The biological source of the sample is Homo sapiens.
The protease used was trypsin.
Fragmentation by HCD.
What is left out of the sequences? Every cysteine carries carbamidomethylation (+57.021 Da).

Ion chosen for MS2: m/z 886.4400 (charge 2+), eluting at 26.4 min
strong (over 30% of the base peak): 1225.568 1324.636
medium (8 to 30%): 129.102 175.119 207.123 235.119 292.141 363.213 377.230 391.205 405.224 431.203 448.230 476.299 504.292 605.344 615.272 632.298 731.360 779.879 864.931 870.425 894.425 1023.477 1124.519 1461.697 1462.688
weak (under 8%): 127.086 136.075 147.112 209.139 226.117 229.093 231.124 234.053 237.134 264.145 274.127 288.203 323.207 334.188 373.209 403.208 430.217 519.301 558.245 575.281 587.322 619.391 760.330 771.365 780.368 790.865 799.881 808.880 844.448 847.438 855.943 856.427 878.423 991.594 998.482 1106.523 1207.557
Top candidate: [Carbamyl]-LGPHVTTEYVGPSSER
Confidence in the match: 90%
Modifications: carbamylation on the N-terminus | Molecular formula: C76H118N22O27 | Theoretical neutral mass: 1770.8537 Da | Intensity explained: 63% | Cleavages seen: 11 of 15 | Precursor neutral mass: 1770.865 Da | Order taken from the database: L1-G2, P12-E15
Explained peaks:
- y(1), 175.12
- y(5), 575.28
- y(6), 632.30
- y(7), 731.36
- y(8), 894.43
- y(9), 1023.48
- y(10), 1124.52
- y(11), 1225.57
- y(12), 1324.64
- y(13), 1461.70
- y(14)++, 779.88
- b(4), 448.23
- y(6)-NH3, 615.27
- y(11)-H2O, 1207.56
- y(14)-NH3++, 771.37
- y(15)-NH3++, 799.88
- b(4)-H2O, 430.22
- a(1), 129.10
- int. PH-CO, 207.12
- int. HV-CO, 209.14
- int. PH, 235.12
- int. HV, 237.13
- int. GPH, 292.14
- int. PHV, 334.19
- immonium Y, 136.08
- y(13) isotope, 1462.69